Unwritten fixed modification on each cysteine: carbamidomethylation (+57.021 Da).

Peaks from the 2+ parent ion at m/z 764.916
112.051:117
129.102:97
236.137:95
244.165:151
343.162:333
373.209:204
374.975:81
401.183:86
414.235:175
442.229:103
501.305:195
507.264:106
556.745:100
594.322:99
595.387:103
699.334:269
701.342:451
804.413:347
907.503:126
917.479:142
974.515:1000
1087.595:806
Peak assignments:
y3: 373.209
y4: 501.305
y7: 804.413
y9: 974.515
y10: 1087.595
b4: 343.162
b5: 442.229
y1-H2O: 129.102
b7-H2O: 594.322
a5: 414.235
Peptide call: AGVDVLGISTDKPEK (0.99)
Molecular formula: C66H113N17O24 | Bonds covered: 6 of 14 | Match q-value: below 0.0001 | Measured neutral mass: 1527.817 Da | Residues whose order the peaks leave open: A1-D4, G7-I8, S9-D11, P13-K15

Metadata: The origin of the sample is Salmonella enterica subsp. enterica serovar Typhimurium str. 14028S. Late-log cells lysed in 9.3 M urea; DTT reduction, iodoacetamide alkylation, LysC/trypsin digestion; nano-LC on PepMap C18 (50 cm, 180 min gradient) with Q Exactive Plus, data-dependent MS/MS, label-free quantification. Experimental condition: strain: 14028s (NCTC 12023); genotype: wild type; material: whole cell lysate; treatment: growth temperature 20 °C; medium: LB medium. Peptides were generated by digestion with trypsin.